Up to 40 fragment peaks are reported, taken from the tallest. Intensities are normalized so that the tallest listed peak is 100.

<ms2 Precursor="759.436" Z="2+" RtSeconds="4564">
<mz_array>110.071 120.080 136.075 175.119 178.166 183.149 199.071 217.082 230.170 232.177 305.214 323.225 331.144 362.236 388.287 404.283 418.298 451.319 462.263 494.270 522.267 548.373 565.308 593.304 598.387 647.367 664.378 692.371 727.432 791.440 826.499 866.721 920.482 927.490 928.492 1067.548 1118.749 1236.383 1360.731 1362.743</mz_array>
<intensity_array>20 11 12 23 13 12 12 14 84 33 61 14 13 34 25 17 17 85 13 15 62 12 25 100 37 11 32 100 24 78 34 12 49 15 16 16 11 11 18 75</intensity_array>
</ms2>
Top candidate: [TMTpro]-GC[Carbamidomethyl]AVVEFK[TMTpro] - very strong
Mods: a TMTpro tag on the N-terminus, carbamidomethylation on C2 and a TMTpro tag on K8
Chemical formula: C56[13C]14H114N12[15N]4O18S
Calculated monoisotopic mass: 1516.8569 Da
Intensity explained: 61%
Cleavages seen: 7 of 7
Protein: Heterogeneous nuclear ribonucleoprotein M (Hnrnpm, Q9D0E1)
Position in protein: 112-119
Taxon: Mus musculus
Labelled peaks:
451.32 y_1
598.39 y_2
727.43 y_3
826.50 y_4
362.24 b_1
522.27 b_2
593.30 b_3
692.37 b_4
791.44 b_5
920.48 b_6
1067.55 b_7
494.27 a_2
565.31 a_3
664.38 a_4
331.14 internal C[Carbamidomethyl]AV
120.08 Imm-F
305.21 cleaved tag

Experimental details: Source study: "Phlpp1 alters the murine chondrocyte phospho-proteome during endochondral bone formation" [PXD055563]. Species sampled: Mus musculus. Conditions of this sample: material: chondrocytes; extract: total protein (unenriched); fraction: 07. Cleaved with trypsin. Source instrument: Orbitrap Fusion Lumos.